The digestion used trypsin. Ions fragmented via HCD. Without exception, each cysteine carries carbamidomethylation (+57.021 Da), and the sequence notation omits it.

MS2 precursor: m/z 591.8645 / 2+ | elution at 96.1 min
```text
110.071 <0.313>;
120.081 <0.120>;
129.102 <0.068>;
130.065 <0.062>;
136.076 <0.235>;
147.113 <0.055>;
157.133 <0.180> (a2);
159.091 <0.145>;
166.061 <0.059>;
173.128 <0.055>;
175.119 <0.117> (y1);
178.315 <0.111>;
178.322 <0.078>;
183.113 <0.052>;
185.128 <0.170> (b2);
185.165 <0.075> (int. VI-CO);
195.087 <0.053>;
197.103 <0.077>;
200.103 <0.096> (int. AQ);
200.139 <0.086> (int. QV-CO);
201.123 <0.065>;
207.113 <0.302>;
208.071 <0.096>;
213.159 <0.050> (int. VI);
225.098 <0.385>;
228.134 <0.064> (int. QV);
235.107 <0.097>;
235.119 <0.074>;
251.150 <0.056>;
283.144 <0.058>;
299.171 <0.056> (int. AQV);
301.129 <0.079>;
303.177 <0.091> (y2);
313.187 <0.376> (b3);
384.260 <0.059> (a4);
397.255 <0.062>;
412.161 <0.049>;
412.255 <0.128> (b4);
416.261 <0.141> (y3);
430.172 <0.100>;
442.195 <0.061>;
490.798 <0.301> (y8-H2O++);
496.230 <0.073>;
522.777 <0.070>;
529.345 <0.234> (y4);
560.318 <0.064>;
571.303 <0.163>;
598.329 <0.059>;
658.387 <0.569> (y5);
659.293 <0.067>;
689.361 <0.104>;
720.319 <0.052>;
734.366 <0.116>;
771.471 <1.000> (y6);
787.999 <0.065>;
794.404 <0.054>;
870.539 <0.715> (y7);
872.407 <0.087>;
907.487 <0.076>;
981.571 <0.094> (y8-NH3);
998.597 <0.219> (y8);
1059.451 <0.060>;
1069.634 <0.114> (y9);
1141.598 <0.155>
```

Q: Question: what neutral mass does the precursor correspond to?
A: It is 1181.714 Da, since (m/z − 1.00728) × 2 gives that value.

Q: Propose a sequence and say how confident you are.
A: LAQVIELLQR
Confidence: near certain, 99%
Next best: none
Probably mixed in: SHPNFHYVEGDISIHTEWIEYHIK, charge 5, m/z 591.09; its peaks: 147.11 is y1, 225.10 is b2, 397.26 is y3, 560.32 is y4, 689.36 is y5, 720.32 is b6